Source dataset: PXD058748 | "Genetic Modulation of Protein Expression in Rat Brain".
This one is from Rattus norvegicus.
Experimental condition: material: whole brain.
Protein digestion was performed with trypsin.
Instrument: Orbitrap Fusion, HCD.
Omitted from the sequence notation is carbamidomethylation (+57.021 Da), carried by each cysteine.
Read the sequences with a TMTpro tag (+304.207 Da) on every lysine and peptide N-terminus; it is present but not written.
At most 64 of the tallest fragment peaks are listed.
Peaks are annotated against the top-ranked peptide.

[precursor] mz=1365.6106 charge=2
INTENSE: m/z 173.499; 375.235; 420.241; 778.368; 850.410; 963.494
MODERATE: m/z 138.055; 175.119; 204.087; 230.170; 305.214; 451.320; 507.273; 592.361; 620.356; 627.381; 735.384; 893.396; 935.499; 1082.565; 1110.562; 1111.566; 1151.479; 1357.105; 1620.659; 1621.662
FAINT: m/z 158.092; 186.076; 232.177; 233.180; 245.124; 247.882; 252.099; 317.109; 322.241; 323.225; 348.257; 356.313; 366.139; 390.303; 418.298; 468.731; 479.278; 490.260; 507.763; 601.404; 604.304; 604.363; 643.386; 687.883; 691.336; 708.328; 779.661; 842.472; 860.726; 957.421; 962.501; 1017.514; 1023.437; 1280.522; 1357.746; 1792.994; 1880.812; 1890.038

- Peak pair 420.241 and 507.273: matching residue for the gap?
  Here the gap is 87.032, a match for serine (S) with its residue mass of 87.032.

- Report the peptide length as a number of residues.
  The peptide has 21 residues.

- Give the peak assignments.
  y(1) (175.119), y(3) (375.235), y(4) (490.260), y(5) (604.304), y(6) (691.336), y(7) (778.368), y(8) (893.396), y(10) (1151.479), y(11) (1280.522), y(14) (1620.659), y(16) (1880.812), b(1) (420.241), b(2) (507.273), b(3) (620.356), b(4) (735.384), b(5) (850.410), b(6) (963.494), b(7) (1110.562), y(1)-17 (158.092), y(2)-17 (245.124), a(2) (479.278), a(3) (592.361), a(6) (935.499), a(7) (1082.565), prec-17(2+) (1357.105), internal-SND (317.109), cleaved tag (305.214), b(7) iso1 (1111.566), y(14) iso1 (1621.662)

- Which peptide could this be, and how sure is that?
    DSLDDLFPNEEEEDSSNDLSR	confident, 99%

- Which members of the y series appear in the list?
  y1, y3, y4, y5, y6, y7, y8, y10, y11, y14 and y16.

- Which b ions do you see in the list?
  b1, b2, b3, b4, b5, b6 and b7.